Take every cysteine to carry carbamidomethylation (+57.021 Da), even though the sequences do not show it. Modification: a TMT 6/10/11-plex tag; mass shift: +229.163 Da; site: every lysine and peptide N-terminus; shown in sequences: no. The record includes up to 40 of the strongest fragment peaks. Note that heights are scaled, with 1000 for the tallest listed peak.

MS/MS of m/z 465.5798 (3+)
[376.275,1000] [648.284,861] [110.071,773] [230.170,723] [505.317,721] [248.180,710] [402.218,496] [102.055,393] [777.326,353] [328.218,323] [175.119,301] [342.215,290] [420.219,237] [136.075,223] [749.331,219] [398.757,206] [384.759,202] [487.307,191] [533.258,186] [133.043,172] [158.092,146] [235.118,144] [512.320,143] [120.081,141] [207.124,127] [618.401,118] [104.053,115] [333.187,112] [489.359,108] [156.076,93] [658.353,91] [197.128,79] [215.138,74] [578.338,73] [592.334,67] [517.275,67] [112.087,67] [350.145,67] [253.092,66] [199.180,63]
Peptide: GDMDELEK
Assignment confidence: very strong
Formula: C53[13C]8H101N11[15N]2O21S
Calculated mass: 1393.7165 Da
Matched intensity: 51%
Bond coverage: 6 of 7
Order taken from the database: G1-D2
Peak identities: {"376.275": "y1", "648.284": "b4", "230.170": "cleaved tag", "505.317": "y2", "402.218": "b2", "102.055": "Imm-E", "777.326": "b5", "749.331": "a5", "487.307": "y2-18", "533.258": "b3", "618.401": "y3", "104.053": "Imm-M"}

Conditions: Source organism: Mus musculus. Experimental condition: material: primary lung fibroblasts; tmt channels: control, hypoosmotic, hyperosmotic, low temperature, high temperature (duplicates) mixed in one run. The digestion used trypsin. The mass spectrometer used was Q Exactive, with HCD as the fragmentation method.